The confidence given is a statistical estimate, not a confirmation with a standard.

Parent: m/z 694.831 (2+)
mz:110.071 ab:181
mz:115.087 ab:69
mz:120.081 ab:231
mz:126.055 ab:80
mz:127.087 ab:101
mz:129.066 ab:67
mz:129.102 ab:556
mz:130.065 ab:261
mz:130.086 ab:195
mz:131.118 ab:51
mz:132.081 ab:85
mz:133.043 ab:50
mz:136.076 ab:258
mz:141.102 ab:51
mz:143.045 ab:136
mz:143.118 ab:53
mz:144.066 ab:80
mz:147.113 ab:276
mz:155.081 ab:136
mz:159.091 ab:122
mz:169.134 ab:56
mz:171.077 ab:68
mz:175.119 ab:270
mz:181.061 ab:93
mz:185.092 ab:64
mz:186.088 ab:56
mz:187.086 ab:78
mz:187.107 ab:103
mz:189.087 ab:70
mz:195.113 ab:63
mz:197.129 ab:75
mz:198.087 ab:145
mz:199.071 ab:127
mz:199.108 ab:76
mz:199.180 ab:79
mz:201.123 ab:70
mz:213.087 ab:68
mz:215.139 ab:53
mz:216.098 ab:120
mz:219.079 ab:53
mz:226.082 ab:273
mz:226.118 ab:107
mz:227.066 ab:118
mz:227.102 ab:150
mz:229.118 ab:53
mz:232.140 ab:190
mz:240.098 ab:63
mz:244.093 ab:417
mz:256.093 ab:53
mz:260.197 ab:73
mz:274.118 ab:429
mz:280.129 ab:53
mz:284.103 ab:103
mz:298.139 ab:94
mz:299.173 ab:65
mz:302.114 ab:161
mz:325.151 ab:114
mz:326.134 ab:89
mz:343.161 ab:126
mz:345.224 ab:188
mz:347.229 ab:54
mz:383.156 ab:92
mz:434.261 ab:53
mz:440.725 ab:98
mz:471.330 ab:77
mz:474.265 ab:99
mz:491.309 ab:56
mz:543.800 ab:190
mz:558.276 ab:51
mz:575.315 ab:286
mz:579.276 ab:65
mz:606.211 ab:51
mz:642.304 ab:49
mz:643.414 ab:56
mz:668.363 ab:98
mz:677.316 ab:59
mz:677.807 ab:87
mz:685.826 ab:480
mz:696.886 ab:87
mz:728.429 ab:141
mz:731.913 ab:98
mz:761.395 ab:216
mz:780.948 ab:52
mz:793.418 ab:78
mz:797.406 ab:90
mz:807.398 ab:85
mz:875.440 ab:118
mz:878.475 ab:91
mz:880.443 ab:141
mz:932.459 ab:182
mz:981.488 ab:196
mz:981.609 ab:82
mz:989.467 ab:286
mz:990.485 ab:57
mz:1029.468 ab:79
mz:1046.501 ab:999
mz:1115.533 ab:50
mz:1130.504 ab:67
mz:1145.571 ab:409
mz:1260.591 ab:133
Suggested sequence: QDVGGGNWTELGR
Chance of being right: 0.99
Mods: none; Calculated mass: 1387.6480 Da; Explained intensity: 38%; Protein match: Copine-1 (CPNE1, Q08DB4); Peptide ends: one end was not made by the enzyme
Identified fragments:
175.12 y1
232.14 y2
345.22 y3
474.27 y4
575.32 y5
761.40 y6
875.44 y7
932.46 y8
1046.50 y10
1145.57 y11
1260.59 y12
244.09 b2
343.16 b3
1029.47 y10-NH3
226.08 b2-H2O
227.07 b2-NH3
325.15 b3-H2O
326.13 b3-NH3
383.16 b4-NH3
216.10 a2
685.83 p-H2O^2
159.09 imm W

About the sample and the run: The sample was sourced from Bos taurus. Limited proteolysis coupled to mass spectrometry (LiP-MS) was used to map structural changes in the rod cyclic nucleotide-gated channel when it binds calmodulin, directly in native bovine rod outer segment membranes. Membrane suspensions were incubated with increasing amounts of calmodulin (0-3 ug) and briefly digested with proteinase K (LiP), or mock-treated with water as trypsin-only controls, in quadruplicates. The sample: material: rod outer segment membranes. Proteins were digested with trypsin. Instrument used: Orbitrap Exploris 480. Fragmentation used: HCD.